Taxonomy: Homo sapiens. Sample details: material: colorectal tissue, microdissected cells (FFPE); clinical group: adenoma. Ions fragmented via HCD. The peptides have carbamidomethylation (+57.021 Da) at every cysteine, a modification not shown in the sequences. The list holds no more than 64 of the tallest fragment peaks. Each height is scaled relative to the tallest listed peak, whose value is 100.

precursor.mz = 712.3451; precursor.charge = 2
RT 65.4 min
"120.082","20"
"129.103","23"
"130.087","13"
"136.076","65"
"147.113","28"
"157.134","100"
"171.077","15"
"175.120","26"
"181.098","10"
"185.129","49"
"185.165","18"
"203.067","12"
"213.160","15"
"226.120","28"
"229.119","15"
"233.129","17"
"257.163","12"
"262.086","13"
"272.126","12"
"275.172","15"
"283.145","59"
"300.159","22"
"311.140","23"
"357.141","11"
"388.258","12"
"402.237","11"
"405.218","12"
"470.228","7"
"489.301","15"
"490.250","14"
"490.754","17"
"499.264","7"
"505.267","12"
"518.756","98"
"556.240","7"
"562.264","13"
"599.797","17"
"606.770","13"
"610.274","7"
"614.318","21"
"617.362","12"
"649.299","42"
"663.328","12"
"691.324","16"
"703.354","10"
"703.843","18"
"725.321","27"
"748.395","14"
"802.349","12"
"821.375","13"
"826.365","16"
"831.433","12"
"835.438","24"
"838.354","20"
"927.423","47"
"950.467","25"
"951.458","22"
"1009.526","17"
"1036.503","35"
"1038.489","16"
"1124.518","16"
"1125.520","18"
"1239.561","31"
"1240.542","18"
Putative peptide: ALDSSN[+0.9840]SMQTIQK
Reliability: almost certain
Modifications: deamidation on N6
Mass error: +6.7 ppm
Intensity explained: 31%
Bonds covered: 10 of 12
From protein: Keratin, type I cytoskeletal 18 (KRT18, P05783)
Precursor neutral mass: 1422.676 Da
Residues whose order the peaks leave open: A1-L2
Peak annotations:
a2	157.134
b2	185.129
y11	1239.561
y1	147.113
y8	950.467
y7	835.438
y1-18	129.103
b3	300.159
y10 iso1	1125.520
y10	1124.518
y4	489.301
y2	275.172
y6	748.395
y1-17	130.087
y3	388.258
y2-18	257.163
y5	617.362